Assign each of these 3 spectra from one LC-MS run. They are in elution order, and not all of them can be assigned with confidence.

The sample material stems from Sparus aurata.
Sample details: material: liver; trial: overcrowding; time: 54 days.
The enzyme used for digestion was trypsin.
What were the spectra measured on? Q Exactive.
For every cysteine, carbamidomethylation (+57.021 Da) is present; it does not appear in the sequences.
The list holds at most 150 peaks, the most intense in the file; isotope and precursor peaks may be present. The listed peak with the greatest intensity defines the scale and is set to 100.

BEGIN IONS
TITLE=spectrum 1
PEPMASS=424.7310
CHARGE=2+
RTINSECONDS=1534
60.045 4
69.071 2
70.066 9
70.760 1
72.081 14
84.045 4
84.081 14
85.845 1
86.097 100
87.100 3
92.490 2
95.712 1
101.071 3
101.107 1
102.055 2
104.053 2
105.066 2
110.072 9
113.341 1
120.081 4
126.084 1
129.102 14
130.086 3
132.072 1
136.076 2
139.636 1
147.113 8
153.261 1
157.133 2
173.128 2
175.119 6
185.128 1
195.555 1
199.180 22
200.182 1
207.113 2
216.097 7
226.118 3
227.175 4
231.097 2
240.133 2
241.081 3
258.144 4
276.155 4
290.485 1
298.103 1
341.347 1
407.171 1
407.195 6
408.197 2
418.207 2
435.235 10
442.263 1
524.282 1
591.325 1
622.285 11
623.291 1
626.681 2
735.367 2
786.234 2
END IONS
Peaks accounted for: 60.045 is Imm-S, 84.045 is Imm-E-H2O, 84.081 is Imm-K-NH3, 86.097 is Imm-L/I, 87.100 is Imm-L/I iso1, 101.071 is Imm-Q, 101.107 is Imm-K, 102.055 is Imm-E, 104.053 is Imm-M, 129.102 is y(1)-H2O, 130.086 is y(1)-NH3, 147.113 is y(1), 199.180 is a(2), 200.182 is a(2) iso1, 216.097 is int(SQ), 227.175 is b(2), 258.144 is y(2)-H2O, 276.155 is y(2), 407.195 is y(3), 408.197 is y(3) iso1, 442.263 is b(4), 622.285 is y(5), 623.291 is y(5) iso1, 735.367 is y(6)
Matches: {"ILSQMEK": "70%"}

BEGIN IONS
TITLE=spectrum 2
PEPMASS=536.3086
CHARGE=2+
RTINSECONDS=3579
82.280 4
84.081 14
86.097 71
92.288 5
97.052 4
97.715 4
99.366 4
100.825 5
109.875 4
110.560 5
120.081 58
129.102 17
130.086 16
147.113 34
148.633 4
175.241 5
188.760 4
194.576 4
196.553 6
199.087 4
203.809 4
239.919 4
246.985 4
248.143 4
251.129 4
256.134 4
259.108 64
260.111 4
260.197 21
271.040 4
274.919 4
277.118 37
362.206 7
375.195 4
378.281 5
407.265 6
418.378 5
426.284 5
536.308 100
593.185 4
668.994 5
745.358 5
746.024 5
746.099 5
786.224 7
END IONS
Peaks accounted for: -
Matches: no reliable match

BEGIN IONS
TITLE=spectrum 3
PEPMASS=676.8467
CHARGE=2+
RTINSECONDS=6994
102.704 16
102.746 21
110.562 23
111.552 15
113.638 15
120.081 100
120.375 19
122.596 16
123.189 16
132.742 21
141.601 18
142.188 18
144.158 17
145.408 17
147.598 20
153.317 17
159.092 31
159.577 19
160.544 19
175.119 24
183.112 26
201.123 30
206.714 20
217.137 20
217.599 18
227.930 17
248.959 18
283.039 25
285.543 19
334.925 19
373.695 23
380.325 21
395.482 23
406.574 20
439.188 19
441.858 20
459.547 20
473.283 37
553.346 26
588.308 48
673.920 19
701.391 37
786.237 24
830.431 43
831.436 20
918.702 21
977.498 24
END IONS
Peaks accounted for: -
Matches: unidentified